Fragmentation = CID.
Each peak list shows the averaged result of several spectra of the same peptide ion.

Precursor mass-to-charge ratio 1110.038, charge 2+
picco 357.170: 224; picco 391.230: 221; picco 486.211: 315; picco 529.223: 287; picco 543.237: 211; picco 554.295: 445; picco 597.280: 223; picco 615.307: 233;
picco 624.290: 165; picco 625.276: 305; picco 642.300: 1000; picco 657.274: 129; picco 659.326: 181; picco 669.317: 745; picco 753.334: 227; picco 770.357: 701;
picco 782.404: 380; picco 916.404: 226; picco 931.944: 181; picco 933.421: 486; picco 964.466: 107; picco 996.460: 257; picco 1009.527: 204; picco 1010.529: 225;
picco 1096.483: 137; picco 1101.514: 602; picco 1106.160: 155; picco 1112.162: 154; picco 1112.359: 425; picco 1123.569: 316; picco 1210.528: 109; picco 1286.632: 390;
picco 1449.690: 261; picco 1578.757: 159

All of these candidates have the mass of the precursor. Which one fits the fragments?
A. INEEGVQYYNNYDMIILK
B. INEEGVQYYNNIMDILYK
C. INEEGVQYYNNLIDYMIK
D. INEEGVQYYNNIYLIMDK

Answer: C
b and y ions matched to peaks: 14 for A, 15 for B, 18 for C and 15 for D.

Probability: 99%
Ion assignments: 357.17 is b3, 391.23 is y3, 486.21 is b4, 543.24 is b5, 554.30 is y4, 624.29 is b6-H2O, 625.28 is b6-NH3, 642.30 is b6, 669.32 is y5, 753.33 is b7-NH3, 770.36 is b7, 782.40 is y6, 916.40 is b8-NH3, 931.94 is y15 2+, 933.42 is b8, 996.46 is y16 2+, 1009.53 is y8, 1010.53 is y8 M+1, 1096.48 is b9, 1101.51 is precursor-NH3 2+, 1123.57 is y9, 1210.53 is b10, 1286.63 is y10, 1449.69 is y11